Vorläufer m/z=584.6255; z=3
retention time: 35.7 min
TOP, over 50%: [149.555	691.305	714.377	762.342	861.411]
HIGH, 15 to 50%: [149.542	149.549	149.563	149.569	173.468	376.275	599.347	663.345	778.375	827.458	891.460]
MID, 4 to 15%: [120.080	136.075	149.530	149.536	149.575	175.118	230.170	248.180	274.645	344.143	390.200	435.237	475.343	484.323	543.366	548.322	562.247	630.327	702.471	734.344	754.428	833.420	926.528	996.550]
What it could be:
1. (+229.16)-C(+57.02)WDAVIDDLLM(+15.99)R (prob. 99%)
Molecular formula: C73[13C]4H123N18[15N]O23S2
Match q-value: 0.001
Protein match: RNA polymerase II subunit A C-terminal domain phosphatase SSU72 (CTHT_0060370, G0SF07)
Position in protein: 163-174
Precursor neutral mass: 1750.855 Da
Peak identities: 175.12 is y1, 230.17 is intact tag, 344.14 is int. IDD, 390.20 is b1, 435.24 is y3, 484.32 is y4-64, 548.32 is y4, 599.35 is y5-64, 663.35 is y5, 691.31 is b3, 714.38 is y6-64, 734.34 is a4, 762.34 is b4, 778.38 is y6, 827.46 is y7-64, 833.42 is a5, 861.41 is b5, 891.46 is y7, 926.53 is y8-64

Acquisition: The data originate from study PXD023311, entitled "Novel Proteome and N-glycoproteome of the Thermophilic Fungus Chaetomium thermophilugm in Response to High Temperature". Taxon: Thermochaetoides thermophila. Peptides were generated by digestion with trypsin. The measurements used Q Exactive Plus as the mass spectrometer and HCD for fragmentation.